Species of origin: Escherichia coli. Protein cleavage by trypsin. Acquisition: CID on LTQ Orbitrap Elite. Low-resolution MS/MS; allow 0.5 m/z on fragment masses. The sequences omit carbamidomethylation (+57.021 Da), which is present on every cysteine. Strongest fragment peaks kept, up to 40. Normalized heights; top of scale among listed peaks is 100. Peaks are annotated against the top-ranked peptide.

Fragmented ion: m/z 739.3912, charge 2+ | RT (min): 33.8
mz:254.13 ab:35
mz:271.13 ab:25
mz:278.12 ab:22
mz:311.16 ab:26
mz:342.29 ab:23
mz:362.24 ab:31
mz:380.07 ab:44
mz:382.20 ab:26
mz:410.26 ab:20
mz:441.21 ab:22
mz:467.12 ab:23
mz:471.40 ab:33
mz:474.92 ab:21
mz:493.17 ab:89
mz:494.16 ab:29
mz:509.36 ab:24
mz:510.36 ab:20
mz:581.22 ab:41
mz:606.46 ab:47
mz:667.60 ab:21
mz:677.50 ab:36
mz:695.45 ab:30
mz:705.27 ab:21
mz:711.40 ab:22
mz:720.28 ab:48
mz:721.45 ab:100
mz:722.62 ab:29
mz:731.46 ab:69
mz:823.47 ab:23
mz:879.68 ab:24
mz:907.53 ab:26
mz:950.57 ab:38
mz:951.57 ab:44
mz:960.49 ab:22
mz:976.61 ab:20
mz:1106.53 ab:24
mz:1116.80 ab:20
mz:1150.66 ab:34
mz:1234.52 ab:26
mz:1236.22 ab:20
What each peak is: b6-H2O (581.22) | y9 (950.57) | y11 (1150.66) | b3-NH3 (311.16) | b12 (1234.52) | y8 (879.68) | b9-H2O (823.47) | a10 (976.61)
Proposed sequence: QAQSLAGKGYETPK 90%
Monoisotopic mass: 1476.7573 Da; Precursor error: +7.2 ppm; Explained intensity: 18%; Backbone bonds with an ion: 4 of 13; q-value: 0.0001; From protein: Glucans biosynthesis protein G (mdoG, P33136); Position in protein: 31-44